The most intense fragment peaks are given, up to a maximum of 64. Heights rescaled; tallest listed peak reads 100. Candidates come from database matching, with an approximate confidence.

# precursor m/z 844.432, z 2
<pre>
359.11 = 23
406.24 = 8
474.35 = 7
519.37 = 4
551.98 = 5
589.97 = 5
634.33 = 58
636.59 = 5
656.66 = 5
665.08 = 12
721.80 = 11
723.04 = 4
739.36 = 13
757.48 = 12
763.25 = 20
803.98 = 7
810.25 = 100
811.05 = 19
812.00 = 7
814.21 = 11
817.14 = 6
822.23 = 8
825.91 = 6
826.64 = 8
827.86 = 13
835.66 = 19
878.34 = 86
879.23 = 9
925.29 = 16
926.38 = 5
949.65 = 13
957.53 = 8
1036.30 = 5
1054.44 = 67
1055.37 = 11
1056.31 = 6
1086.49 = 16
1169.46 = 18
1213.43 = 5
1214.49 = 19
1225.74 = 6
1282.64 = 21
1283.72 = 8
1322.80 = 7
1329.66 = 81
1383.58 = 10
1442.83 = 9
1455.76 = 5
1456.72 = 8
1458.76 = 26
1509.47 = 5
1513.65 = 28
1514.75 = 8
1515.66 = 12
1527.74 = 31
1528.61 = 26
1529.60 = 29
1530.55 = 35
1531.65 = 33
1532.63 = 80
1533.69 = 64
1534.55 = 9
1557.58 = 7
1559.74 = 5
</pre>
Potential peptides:
- [TMTpro]-TLDEDAHQDIAR [99%]
Elemental formula: C64[13C]7H115N19[15N]2O26
Calculated monoisotopic mass: 1686.8498 Da
Backbone bonds with an ion: 11 of 11
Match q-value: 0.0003
Interpreted peaks:
<pre>
359.11 = 23 <y3>
406.24 = 8 <b1>
474.35 = 7 <y4>
519.37 = 4 <b2>
551.98 = 5 <unassigned>
589.97 = 5 <unassigned>
634.33 = 58 <b3>
636.59 = 5 <unassigned>
656.66 = 5 <unassigned>
665.08 = 12 <unassigned>
721.80 = 11 <b10++>
723.04 = 4 <unassigned>
739.36 = 13 <y6>
757.48 = 12 <b11++>
763.25 = 20 <b4>
803.98 = 7 <unassigned>
810.25 = 100 <y7>
811.05 = 19 <unassigned>
812.00 = 7 <unassigned>
814.21 = 11 <unassigned>
817.14 = 6 <unassigned>
822.23 = 8 <unassigned>
825.91 = 6 <unassigned>
826.64 = 8 <unassigned>
827.86 = 13 <unassigned>
835.66 = 19 <parent-H2O++>
878.34 = 86 <b5>
879.23 = 9 <b5 13C>
925.29 = 16 <y8>
926.38 = 5 <y8 13C>
949.65 = 13 <unassigned>
957.53 = 8 <unassigned>
1036.30 = 5 <y9-H2O>
1054.44 = 67 <y9>
1055.37 = 11 <y9 13C>
1056.31 = 6 <unassigned>
1086.49 = 16 <b7>
1169.46 = 18 <y10>
1213.43 = 5 <unassigned>
1214.49 = 19 <b8>
1225.74 = 6 <unassigned>
1282.64 = 21 <y11>
1283.72 = 8 <y11 13C>
1322.80 = 7 <unassigned>
1329.66 = 81 <b9>
1383.58 = 10 <unassigned>
1442.83 = 9 <unassigned>
1455.76 = 5 <unassigned>
1456.72 = 8 <unassigned>
1458.76 = 26 <unassigned>
1509.47 = 5 <unassigned>
1513.65 = 28 <b11>
1514.75 = 8 <b11 13C>
1515.66 = 12 <unassigned>
1527.74 = 31 <unassigned>
1528.61 = 26 <unassigned>
1529.60 = 29 <unassigned>
1530.55 = 35 <unassigned>
1531.65 = 33 <unassigned>
1532.63 = 80 <unassigned>
1533.69 = 64 <unassigned>
1534.55 = 9 <unassigned>
1557.58 = 7 <unassigned>
1559.74 = 5 <unassigned>
</pre>

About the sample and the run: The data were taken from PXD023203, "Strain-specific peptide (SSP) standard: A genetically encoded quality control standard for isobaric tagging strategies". Material from Mus musculus was analysed. Sample details: material: liver; mixed channels: liver from 8 mouse strains (129S1/SvImJ, A/J, C57BL/6J, CAST/EiJ, NOD/ShiLtJ, NZO/HlLtJ, PWK/PhJ, WSB/EiJ). For digestion, trypsin was used. Instrument = Orbitrap Eclipse; fragmentation = CID. MS2 resolution: low (0.5 m/z tolerance).